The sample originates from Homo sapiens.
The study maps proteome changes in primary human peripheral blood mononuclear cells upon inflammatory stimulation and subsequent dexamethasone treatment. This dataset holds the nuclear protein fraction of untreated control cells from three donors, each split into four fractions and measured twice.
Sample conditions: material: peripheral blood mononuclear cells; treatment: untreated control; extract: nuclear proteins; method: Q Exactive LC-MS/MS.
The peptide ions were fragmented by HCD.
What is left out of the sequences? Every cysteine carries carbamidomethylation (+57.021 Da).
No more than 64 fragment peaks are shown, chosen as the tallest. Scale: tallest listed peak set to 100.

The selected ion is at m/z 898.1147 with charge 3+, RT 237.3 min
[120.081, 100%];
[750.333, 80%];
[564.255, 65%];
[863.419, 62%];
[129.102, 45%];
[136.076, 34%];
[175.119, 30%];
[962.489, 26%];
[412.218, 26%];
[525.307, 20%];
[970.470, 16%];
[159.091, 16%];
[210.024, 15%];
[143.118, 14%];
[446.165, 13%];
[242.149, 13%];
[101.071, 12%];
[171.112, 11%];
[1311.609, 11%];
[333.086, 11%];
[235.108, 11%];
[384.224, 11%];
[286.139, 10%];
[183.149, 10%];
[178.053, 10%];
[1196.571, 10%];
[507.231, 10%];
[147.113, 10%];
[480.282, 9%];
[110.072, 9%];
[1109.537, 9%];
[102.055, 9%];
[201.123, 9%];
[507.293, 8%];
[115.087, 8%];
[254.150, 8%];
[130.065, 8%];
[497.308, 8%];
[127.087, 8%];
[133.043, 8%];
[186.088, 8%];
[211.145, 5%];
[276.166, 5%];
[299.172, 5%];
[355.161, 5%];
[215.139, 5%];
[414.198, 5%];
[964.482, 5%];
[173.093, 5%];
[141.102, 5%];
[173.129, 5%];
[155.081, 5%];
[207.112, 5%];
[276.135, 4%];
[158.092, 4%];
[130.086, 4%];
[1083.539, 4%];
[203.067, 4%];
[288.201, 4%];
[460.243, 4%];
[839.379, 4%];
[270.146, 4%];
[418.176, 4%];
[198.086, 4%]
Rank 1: SGGPLICDGIIQGIDSFVIWGCATR
Estimated probability: 0.99
PTMs: only the fixed ones | Elemental formula: C118H186N32O36S2 | Mass error: +2.7 ppm | Protein match: Myeloblastin (PRTN3, P24158) | Precursor neutral mass: 2691.322 Da
Assignments:
[120.081, 100%] [Imm-F];
[750.333, 80%] [y6];
[564.255, 65%] [y5];
[863.419, 62%] [y7];
[129.102, 45%] [?];
[136.076, 34%] [?];
[175.119, 30%] [y1];
[962.489, 26%] [y8];
[412.218, 26%] [b5];
[525.307, 20%] [b6];
[970.470, 16%] [b10];
[159.091, 16%] [Imm-W];
[210.024, 15%] [?];
[143.118, 14%] [GI-CO internal];
[446.165, 13%] [?];
[242.149, 13%] [IQ internal];
[101.071, 12%] [Imm-Q];
[171.112, 11%] [GI internal];
[1311.609, 11%] [y11];
[333.086, 11%] [CDG internal];
[235.108, 11%] [SF internal];
[384.224, 11%] [a5];
[286.139, 10%] [DGI internal];
[183.149, 10%] [PL-CO internal];
[178.053, 10%] [?];
[1196.571, 10%] [y10];
[507.231, 10%] [y4];
[147.113, 10%] [?];
[480.282, 9%] [?];
[110.072, 9%] [?];
[1109.537, 9%] [y9];
[102.055, 9%] [?];
[201.123, 9%] [?];
[507.293, 8%] [b6-H2O];
[115.087, 8%] [?];
[254.150, 8%] [?];
[130.065, 8%] [?];
[497.308, 8%] [a6];
[127.087, 8%] [GP-CO internal];
[133.043, 8%] [Imm-C(cam)];
[186.088, 8%] [QG internal];
[211.145, 5%] [PL internal];
[276.166, 5%] [y2];
[299.172, 5%] [IQG internal];
[355.161, 5%] [?];
[215.139, 5%] [?];
[414.198, 5%] [QGID internal];
[964.482, 5%] [?];
[173.093, 5%] [AT internal];
[141.102, 5%] [?];
[173.129, 5%] [?];
[155.081, 5%] [GP internal];
[207.112, 5%] [SF-CO internal];
[276.135, 4%] [?];
[158.092, 4%] [y1-NH3];
[130.086, 4%] [?];
[1083.539, 4%] [b11];
[203.067, 4%] [DS internal];
[288.201, 4%] [?];
[460.243, 4%] [?];
[839.379, 4%] [b9-H2O];
[270.146, 4%] [?];
[418.176, 4%] [?];
[198.086, 4%] [?]